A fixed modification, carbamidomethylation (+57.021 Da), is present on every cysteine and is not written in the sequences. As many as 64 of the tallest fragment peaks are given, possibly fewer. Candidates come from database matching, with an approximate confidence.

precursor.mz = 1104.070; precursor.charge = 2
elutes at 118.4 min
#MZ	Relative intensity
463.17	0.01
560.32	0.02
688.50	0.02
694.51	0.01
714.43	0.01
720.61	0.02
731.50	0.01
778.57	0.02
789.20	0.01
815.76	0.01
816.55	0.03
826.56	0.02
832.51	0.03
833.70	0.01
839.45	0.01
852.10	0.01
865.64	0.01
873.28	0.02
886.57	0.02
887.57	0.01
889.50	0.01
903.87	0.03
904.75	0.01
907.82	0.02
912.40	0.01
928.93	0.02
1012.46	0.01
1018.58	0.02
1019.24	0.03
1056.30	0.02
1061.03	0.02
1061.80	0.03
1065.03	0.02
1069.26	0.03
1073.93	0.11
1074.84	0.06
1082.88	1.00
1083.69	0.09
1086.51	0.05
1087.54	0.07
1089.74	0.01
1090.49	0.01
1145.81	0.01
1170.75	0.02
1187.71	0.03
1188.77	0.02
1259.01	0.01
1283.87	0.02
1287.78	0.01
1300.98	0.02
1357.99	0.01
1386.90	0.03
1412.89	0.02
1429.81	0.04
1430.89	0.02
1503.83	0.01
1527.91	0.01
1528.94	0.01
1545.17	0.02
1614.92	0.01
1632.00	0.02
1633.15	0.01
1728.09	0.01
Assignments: 560.32 y5; 731.50 y6; 832.51 y7; 1187.71 y11; 1429.81 y13; 1632.00 y15; 816.55 y15^2+; 873.28 y16^2+; 1170.75 y11-NH3; 1283.87 y12-NH3; 833.70 y7 13C; 1188.77 y11 13C; 1430.89 y13 13C; 1633.15 y15 13C
Matches:
  SVFEISDEINGLATK(carb)AREGK, 90%
Mods: carbamylation on K15 | Formula: C94H155N27O34 | Calculated mass: 2206.1230 Da | Bonds covered: 7 of 19 | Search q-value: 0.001 | Species: Bacillus subtilis | Observed mass: 2206.125 Da | Residues the ladder does not order: S1-E4, S6-D7, E8-I9, N10-A13, A16-K20

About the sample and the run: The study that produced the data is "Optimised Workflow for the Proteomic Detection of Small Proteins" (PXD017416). The sample analysed here came from Bacillus subtilis subsp. subtilis str. 168. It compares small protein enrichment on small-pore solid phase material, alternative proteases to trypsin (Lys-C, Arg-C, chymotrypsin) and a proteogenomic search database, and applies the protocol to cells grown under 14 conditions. The sample: strain: 168 trp+; material: cells; extract: Lys-C digest; method: LTQ Orbitrap Elite, CID. Peptides were generated by digestion with trypsin. The method of fragmentation was CID. Fragment m/z values are accurate only to about 0.5.